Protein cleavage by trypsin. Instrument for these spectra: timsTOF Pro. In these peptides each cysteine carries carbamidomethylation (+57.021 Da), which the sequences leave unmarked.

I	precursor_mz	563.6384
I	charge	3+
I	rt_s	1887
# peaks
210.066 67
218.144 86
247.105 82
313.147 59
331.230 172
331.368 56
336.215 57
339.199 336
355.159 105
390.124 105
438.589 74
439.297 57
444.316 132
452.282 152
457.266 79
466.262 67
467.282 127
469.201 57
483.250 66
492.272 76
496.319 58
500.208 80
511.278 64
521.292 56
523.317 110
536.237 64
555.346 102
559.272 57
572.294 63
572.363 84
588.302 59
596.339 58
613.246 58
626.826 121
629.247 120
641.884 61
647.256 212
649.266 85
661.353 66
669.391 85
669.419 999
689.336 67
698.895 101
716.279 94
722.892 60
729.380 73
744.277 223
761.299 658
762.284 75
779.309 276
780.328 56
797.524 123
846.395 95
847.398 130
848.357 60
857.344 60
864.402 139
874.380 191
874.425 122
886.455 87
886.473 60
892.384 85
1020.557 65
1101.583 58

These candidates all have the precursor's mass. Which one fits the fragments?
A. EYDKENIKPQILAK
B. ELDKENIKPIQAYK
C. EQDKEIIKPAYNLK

A fits best.

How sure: confident, 99%
Identified fragments: 669.419 [y6], 761.299 [b6-18], 339.199 [internal-PQI], 779.309 [b6], 647.256 [b5-18], 874.380 [b7-18], 331.230 [y3], 452.282 [internal-PQIL], 864.402 [a7], 444.316 [y4], 797.524 [y7], 523.317 [internal-PQILA], 390.124 [b3-18], 555.346 [y5-17], 698.895 [y12^2], 218.144 [y2], 892.384 [b7], 572.363 [y5], 762.284 [b6-17], 536.237 [b4], 559.272 [b9^2]